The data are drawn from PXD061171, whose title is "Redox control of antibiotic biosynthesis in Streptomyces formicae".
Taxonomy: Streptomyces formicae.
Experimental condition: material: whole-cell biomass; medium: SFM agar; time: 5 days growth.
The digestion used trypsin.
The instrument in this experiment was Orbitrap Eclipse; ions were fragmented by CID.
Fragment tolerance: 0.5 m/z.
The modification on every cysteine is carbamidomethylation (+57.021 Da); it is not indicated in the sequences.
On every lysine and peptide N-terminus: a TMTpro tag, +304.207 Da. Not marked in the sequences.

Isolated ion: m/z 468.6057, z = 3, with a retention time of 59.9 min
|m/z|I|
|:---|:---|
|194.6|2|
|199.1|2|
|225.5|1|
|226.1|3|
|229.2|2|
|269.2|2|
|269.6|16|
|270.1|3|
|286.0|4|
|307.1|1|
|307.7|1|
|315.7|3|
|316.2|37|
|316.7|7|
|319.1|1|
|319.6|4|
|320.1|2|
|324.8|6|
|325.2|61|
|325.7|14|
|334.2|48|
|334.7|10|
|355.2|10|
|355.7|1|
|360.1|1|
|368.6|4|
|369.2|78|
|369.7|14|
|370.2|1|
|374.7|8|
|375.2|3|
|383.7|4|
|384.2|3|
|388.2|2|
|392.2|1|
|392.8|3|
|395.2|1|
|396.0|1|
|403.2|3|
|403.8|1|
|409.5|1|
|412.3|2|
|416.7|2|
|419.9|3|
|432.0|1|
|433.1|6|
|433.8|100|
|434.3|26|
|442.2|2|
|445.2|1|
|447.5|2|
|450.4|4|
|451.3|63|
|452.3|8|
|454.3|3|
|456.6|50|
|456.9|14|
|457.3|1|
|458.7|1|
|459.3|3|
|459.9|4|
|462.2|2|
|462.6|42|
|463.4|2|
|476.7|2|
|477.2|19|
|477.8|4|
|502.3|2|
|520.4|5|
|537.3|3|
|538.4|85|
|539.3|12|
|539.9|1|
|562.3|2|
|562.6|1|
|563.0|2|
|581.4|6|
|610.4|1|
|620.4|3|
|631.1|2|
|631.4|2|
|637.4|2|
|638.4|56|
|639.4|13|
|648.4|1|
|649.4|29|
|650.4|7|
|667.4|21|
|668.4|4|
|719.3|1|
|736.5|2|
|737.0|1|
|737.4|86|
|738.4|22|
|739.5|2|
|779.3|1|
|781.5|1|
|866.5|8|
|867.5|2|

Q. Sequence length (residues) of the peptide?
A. Length: 7 residues.

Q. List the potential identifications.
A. TPYAESK
Confidence: high
Lower-ranked matches: none close

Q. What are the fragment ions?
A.
269.6	y2 2+
334.7	y3 2+
369.2	b4 2+
433.8	b5 2+
451.3	y1
452.3	y1 iso1
462.6	precursor-H2O 3+
477.2	b6 2+
520.4	y2-H2O
538.4	y2
539.3	y2 iso1
638.4	a3
649.4	y3-H2O
667.4	y3
668.4	y3 iso1
737.4	b4
866.5	b5
867.5	b5 iso1

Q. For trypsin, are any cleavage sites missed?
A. The peptide contains none.

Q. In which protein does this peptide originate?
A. UDP-glucose 4-epimerase (KY5_0153c, A0A291Q0G1), residues 138 to 144.

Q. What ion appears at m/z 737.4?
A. That's b4 at m/z 737.4, in other words the first 4 residues (TPYA), charge 1+.

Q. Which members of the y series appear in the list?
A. y1, y2 and y3.